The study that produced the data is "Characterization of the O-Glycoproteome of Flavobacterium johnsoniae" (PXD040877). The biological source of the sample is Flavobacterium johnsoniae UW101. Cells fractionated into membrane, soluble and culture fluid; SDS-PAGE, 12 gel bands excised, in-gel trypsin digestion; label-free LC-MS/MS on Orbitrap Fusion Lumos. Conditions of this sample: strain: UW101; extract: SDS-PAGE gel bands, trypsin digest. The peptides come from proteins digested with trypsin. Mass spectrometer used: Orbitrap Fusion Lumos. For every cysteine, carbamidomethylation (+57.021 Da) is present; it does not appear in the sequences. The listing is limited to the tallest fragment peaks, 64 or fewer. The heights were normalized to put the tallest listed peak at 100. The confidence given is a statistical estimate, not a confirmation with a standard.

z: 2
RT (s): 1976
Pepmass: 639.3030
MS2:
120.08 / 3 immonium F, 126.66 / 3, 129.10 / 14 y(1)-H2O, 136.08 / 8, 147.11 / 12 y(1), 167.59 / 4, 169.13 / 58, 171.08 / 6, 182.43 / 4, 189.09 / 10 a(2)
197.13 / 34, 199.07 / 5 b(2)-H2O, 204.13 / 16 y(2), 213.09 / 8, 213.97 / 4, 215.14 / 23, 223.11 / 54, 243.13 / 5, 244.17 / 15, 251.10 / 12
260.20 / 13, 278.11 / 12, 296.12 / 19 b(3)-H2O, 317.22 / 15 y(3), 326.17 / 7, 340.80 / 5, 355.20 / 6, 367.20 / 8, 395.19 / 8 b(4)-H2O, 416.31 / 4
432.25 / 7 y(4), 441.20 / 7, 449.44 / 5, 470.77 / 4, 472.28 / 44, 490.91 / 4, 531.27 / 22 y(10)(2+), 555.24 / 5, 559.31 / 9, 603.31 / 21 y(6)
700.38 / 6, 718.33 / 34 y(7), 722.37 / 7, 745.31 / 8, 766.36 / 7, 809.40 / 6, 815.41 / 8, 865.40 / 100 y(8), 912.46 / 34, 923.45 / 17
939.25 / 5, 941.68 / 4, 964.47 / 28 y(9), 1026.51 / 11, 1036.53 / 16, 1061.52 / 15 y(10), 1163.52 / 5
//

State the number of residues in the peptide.
The peptide has 12 residues.

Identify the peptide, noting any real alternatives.
ESPVFDGNDLGK
Posterior probability: 0.99
Probable second peptide in the scan: EILNSYSVEPK (2+), giving b(2) (243.13), y(2) (244.17), y(4) (472.28), y(5) (559.31), y(6) (722.37), y(7) (809.40), y(8) (923.45), y(9) (1036.53)